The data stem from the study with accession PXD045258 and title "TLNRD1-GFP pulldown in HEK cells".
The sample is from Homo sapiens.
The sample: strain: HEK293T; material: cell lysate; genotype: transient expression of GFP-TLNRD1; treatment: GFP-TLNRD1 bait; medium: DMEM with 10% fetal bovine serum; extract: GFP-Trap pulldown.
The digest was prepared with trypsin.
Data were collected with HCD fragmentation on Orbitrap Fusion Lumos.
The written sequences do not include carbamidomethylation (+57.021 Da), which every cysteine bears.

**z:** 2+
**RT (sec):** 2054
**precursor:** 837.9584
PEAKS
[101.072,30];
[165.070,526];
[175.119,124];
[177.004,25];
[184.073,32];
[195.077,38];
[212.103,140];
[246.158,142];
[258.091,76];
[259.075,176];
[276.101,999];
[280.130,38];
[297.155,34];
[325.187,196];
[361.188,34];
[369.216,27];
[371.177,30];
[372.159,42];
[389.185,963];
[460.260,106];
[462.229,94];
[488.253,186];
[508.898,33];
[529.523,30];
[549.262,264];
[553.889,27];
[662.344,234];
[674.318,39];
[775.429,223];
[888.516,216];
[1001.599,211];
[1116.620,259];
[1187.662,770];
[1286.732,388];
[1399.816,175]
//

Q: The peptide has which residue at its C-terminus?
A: Arginine (R)

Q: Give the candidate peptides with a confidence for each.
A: M[+15.9949]QLVADLLLLSSEAR
Certainty: 99%

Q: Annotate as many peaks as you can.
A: 101.072 [imm Q] | 175.119 [y1] | 212.103 [b2-CH4SO] | 246.158 [y2] | 258.091 [b2-H2O] | 259.075 [b2-NH3] | 276.101 [b2] | 325.187 [b3-CH4SO] | 361.188 [a3] | 371.177 [b3-H2O] | 372.159 [b3-NH3] | 389.185 [b3] | 460.260 [a4] | 462.229 [y4] | 488.253 [b4] | 549.262 [y5] | 662.344 [y6] | 674.318 [b6] | 775.429 [y7] | 888.516 [y8] | 1001.599 [y9] | 1116.620 [y10] | 1187.662 [y11] | 1286.732 [y12] | 1399.816 [y13]

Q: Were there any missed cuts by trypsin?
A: Zero missed sites.

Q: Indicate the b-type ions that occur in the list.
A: b2, b3, b4 and b6.

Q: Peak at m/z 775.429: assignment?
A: The ion at m/z 775.429 is y7, corresponding to the last 7 residues (LLSSEAR), charge 1+.

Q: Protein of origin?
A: Talin rod domain-containing protein 1 (TLNRD1, Q9H1K6), residues 44 to 58.